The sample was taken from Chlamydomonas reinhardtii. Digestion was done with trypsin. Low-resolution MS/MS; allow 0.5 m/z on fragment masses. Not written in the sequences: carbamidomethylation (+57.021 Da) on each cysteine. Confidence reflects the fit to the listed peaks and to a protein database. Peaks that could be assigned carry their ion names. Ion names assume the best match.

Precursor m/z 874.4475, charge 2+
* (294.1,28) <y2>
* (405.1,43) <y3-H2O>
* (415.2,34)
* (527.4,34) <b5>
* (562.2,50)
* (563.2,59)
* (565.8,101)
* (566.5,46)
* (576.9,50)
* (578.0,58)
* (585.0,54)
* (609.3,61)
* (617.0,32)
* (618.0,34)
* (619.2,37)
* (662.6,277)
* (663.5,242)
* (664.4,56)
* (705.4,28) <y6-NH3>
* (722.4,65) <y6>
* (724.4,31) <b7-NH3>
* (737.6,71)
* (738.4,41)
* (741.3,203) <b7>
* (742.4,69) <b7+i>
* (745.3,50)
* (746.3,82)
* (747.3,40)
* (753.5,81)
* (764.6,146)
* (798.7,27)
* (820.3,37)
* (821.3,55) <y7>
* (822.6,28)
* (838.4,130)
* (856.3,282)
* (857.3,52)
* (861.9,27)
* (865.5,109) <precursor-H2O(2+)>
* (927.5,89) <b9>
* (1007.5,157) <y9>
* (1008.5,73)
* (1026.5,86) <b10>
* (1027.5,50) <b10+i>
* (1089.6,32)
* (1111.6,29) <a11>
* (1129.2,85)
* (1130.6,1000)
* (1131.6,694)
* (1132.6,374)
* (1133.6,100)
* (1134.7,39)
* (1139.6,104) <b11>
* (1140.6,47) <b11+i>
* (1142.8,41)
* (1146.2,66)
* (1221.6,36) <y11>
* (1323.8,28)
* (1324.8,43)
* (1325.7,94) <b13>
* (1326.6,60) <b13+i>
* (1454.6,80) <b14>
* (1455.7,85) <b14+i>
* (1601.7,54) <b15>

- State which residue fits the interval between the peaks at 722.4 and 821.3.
  Observed difference: 98.9. Matching residue: valine (V). Residue mass: 99.1.

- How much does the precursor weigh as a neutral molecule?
  Mass (neutral) 1746.880 Da, computed as (m/z − 1.00728) × 2.

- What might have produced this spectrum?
  RVAAEVDGEVLGEEFK
Match confidence: 0.99

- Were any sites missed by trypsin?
  Yes, 1: after R1.